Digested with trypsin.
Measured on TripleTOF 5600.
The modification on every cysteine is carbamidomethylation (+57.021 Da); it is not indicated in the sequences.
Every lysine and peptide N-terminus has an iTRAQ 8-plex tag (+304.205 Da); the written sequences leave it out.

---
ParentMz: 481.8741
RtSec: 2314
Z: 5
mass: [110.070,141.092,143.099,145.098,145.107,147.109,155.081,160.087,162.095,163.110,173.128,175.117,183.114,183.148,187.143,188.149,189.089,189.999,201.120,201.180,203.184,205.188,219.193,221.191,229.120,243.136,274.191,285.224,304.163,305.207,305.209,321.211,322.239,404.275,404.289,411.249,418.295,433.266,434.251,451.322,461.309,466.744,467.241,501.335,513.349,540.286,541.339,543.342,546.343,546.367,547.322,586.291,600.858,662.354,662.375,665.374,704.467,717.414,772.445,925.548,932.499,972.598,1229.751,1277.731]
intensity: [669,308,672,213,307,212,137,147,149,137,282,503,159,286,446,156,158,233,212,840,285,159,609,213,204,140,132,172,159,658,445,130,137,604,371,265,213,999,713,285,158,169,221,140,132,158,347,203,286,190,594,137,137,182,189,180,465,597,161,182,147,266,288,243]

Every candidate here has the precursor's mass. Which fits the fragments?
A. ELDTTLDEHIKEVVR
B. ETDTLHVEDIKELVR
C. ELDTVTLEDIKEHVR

C (ELDTVTLEDIKEHVR). Matched b and y ions stand at 4 for A, 3 for B and 11 for C.

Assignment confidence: 0.99
Labelled peaks:
434.251  b1
110.070  imm. H
175.117  y1
972.598  y5
411.249  y3
543.342  y6²⁺
662.375  b3
665.374  y8²⁺
772.445  y10²⁺
540.286  y4
600.858  y7²⁺
274.191  y2